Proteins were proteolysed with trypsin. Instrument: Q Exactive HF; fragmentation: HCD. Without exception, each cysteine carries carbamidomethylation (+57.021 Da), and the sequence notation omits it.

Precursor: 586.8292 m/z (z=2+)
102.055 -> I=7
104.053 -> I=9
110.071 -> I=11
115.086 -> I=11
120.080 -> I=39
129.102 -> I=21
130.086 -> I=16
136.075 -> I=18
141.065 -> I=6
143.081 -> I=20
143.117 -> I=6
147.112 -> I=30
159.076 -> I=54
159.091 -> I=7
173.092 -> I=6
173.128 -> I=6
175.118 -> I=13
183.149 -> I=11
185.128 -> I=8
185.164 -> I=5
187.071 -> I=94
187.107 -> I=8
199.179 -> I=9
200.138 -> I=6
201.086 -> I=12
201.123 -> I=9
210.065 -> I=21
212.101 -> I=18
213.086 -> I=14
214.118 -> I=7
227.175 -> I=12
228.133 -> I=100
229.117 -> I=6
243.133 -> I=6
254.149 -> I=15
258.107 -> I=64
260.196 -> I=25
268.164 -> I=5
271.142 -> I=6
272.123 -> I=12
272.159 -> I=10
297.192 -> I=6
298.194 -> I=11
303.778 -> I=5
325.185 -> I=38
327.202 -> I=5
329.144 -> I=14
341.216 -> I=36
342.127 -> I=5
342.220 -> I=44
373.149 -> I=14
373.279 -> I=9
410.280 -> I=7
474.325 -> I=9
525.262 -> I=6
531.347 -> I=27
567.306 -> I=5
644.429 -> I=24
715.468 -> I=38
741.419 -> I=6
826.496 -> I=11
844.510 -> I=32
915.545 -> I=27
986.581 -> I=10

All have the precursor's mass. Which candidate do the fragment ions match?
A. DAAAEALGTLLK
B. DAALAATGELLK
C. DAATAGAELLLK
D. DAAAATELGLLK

The answer is A, DAAAEALGTLLK.

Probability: 99%
Assignments: {"y1": 147.112, "y2": 260.196, "y3": 373.279, "y4": 474.325, "y5": 531.347, "y6": 644.429, "y7": 715.468, "y8": 844.510, "y9": 915.545, "y10": 986.581, "b2": 187.071, "b3": 258.107, "b4": 329.144, "y1-H2O": 129.102, "y1-NH3": 130.086, "y8-H2O": 826.496, "a2": 159.076, "AA-CO internal": 115.086, "AA internal": 143.081, "AE-CO internal": 173.092, "AL internal": 185.128, "LL-CO internal": 199.179, "AE internal": 201.086, "AAA internal": 214.118, "LL internal": 227.175, "LGT-H2O internal": 254.149, "AAE internal": 272.123, "LGT internal": 272.159, "E immonium": 102.055}